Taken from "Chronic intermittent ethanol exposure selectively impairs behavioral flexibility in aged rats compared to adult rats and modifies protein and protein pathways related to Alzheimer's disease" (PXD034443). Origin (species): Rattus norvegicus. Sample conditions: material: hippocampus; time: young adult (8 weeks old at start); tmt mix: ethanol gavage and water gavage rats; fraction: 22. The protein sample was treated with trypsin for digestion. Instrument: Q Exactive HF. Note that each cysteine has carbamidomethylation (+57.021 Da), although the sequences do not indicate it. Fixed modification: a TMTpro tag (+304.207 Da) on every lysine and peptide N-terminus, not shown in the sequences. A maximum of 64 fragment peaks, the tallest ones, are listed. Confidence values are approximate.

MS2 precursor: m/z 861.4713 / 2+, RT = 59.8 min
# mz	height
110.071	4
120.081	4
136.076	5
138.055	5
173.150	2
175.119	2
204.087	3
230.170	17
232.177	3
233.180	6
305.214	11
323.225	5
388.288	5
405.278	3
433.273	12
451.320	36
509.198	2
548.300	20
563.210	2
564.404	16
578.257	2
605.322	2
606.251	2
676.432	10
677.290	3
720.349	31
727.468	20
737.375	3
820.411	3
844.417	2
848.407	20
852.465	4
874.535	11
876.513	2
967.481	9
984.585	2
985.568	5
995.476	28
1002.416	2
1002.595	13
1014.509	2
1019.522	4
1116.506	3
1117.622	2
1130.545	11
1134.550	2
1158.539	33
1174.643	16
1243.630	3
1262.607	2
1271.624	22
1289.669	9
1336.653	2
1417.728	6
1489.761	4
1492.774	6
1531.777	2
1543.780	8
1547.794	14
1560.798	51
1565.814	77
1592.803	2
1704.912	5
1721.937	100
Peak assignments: 451.32 y1+; 564.40 y2+; 727.47 y3+; 874.54 y4+; 1002.60 y5+; 1117.62 y6+; 1174.64 y7+; 1289.67 y8+; 433.27 b1+; 548.30 b2+; 605.32 b3+; 720.35 b4+; 848.41 b5+; 995.48 b6+; 1158.54 b7+; 1271.62 b8+; 985.57 y5-NH3+; 405.28 a1+; 820.41 a5+; 967.48 a6+; 1130.55 a7+; 1243.63 a8+; 852.47 parent-H2O++; 1721.94 parent+; 120.08 imm. F; 136.08 imm. Y; 305.21 whole tag
Top candidate: QDGDQFYIK
Confidence in the match: 0.99
Mods: only the fixed ones
Monoisotopic mass: 1720.9281 Da
Precursor mass error: -0.0 ppm
Intensity explained: 62%
Cleavages seen: 8 of 8
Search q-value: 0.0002
Protein match: Cellular retinoic acid-binding protein 1 (Crabp1, P62966)
Protein's organism: Rattus norvegicus
Stretches of unproven order: none